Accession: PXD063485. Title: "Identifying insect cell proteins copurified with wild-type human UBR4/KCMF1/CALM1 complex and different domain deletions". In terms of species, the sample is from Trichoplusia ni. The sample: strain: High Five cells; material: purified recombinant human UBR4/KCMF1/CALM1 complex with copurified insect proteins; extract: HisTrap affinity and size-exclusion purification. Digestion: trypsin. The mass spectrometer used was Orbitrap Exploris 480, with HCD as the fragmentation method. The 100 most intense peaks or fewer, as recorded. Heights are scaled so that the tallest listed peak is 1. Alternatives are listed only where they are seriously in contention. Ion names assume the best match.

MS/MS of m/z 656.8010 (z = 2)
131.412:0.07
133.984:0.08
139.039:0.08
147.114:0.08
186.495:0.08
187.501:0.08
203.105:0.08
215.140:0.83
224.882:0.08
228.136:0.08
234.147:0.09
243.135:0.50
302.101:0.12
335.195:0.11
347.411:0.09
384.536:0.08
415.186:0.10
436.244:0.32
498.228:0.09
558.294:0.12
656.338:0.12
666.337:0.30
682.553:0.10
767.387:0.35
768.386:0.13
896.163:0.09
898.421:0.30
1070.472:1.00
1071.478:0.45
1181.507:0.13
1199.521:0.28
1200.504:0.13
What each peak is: y1 147.114; internal TT 203.105; a2 215.140; y2 234.147; b2 243.135; internal EGD 302.101; y3 335.195; b4 415.186; y4 436.244; y9-H2O 2+ 498.228; y6 666.337; y7 767.387; y7 13C 768.386; y8 898.421; y10 1070.472; y10 13C 1071.478; y11-H2O 1181.507; y11 1199.521
Assignment: IEGDMTTETTSK, confident, 99%
Molecular formula: C52H89N13O24S; Theoretical neutral mass: 1311.5864 Da; Precursor mass error: +0.8 ppm; Bonds covered: 9 of 11; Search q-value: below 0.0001; Protein match: Titin isoform X1 (LOC113495447, A0A7E5VNR1); Observed mass: 1311.587 Da; Order not shown by the fragments: G3-D4, T7-E8